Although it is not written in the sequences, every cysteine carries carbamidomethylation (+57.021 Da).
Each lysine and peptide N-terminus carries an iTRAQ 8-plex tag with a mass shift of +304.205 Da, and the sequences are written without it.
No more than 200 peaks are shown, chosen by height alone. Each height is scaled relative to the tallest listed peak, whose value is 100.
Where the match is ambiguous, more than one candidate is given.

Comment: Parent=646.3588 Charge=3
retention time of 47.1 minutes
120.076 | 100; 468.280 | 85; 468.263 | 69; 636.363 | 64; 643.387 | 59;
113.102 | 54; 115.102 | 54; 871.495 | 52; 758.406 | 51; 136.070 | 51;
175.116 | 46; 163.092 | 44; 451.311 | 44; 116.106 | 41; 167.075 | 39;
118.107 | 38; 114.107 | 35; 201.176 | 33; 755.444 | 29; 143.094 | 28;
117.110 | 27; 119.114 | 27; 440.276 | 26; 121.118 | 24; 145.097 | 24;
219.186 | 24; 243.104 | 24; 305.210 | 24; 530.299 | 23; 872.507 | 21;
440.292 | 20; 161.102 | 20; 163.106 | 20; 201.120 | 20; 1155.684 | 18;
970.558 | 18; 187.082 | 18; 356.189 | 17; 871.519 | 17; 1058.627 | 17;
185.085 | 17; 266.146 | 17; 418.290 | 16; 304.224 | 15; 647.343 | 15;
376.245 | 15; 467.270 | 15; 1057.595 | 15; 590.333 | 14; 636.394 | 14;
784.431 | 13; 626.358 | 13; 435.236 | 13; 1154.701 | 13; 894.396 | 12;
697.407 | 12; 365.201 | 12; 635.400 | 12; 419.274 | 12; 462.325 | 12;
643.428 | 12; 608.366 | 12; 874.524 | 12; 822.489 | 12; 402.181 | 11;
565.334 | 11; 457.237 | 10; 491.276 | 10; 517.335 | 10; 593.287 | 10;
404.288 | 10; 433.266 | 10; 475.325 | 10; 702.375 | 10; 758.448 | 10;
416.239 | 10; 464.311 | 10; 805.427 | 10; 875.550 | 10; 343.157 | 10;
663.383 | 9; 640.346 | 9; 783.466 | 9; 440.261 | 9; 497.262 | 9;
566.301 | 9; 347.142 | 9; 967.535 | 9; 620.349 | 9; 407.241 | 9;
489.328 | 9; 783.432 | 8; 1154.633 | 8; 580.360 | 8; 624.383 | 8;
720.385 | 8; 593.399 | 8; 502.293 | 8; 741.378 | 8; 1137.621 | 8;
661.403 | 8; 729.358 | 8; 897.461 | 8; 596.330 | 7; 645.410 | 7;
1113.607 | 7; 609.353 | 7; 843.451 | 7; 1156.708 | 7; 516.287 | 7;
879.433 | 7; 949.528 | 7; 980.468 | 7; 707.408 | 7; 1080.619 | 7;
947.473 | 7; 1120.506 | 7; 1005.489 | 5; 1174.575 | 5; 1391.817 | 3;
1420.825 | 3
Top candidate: YPAFPSVLDINQIR
Confidence: secure, 99%
Close rivals: -
PTMs: only the fixed ones
Molecular formula: C83[13C]7H141N22[15N]O24
Calculated mass: 1936.0725 Da
Error: -9.2 ppm
Explained intensity: 39%
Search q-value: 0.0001
Measured neutral mass: 1936.055 Da
Marked peaks:
- b1, 468.280
- b3, 636.363
- y5, 643.387
- reporter ion, 113.102
- reporter ion, 115.102
- y7, 871.495
- y6, 758.406
- y1, 175.116
- reporter ion, 116.106
- reporter ion, 118.107
- reporter ion, 114.107
- reporter ion, 117.110
- reporter ion, 119.114
- a1, 440.276
- reporter ion, 121.118
- tag ion, 305.210
- y4, 530.299
- y8, 970.558
- int INQ, 356.189
- y9, 1057.595
- y5-NH3, 626.358
- a3, 608.366
- b2, 565.334
- int DIN, 343.157
- parent-H2O+++, 640.346
- b6, 967.535
- b4, 783.432
- y10, 1154.633
- y6-NH3, 741.378
- y10-NH3, 1137.621

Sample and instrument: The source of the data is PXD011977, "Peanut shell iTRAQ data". This sample is of Arachis hypogaea origin. Experimental condition: run type: fraction series; material: shell; extract: high-pH reversed-phase peptide fraction; itraq channels: mixed treatment conditions. The digestion used trypsin. Acquisition instrument: TripleTOF 5600.